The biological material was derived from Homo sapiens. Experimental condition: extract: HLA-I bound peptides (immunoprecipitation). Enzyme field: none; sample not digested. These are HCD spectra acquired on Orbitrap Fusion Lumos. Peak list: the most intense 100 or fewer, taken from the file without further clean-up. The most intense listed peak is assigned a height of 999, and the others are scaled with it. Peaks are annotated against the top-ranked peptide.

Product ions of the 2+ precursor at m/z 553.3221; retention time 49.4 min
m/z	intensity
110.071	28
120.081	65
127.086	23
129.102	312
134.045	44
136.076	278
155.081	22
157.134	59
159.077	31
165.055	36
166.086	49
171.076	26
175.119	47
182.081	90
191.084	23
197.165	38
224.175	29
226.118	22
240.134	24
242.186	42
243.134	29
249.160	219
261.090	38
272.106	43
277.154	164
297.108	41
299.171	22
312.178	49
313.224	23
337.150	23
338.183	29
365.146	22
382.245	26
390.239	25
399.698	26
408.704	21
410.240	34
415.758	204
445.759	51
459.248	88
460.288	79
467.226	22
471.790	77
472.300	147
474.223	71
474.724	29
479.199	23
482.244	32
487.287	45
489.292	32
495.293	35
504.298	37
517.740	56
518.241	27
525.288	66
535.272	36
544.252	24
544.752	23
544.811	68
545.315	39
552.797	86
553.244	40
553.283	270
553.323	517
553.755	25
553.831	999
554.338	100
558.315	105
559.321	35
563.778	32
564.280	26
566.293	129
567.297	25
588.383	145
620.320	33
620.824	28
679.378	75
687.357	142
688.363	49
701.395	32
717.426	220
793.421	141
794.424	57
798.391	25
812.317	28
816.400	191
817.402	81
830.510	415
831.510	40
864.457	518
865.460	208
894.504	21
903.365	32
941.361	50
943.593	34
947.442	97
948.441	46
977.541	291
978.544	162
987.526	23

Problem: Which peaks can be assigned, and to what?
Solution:
* 136.08 = imm Y
* 182.08 = y1
* 224.18 = b2-18
* 242.19 = b2
* 299.17 = int LAN
* 313.22 = b3
* 338.18 = y2
* 410.24 = b4-17
* 467.23 = y3
* 544.81 = precursor-17(2+)
* 545.32 = precursor-17(2+) M+1
* 553.32 = precursor(2+)
* 566.29 = y4
* 567.30 = y4 M+1
* 679.38 = y5
* 793.42 = y6
* 794.42 = y6 M+1
* 864.46 = y7
* 865.46 = y7 M+1
* 977.54 = y8
* 978.54 = y8 M+1

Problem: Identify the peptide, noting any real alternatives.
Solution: KLANIVERY
Assignment confidence: 99%
Close rivals: none close
Likely co-fragmented peptide: ASMEEVFHR (2+), giving b2 159.08, y1 175.12, y2 312.18, y3 459.25, y4 558.32, y5 687.36, y6 816.40, y7 947.44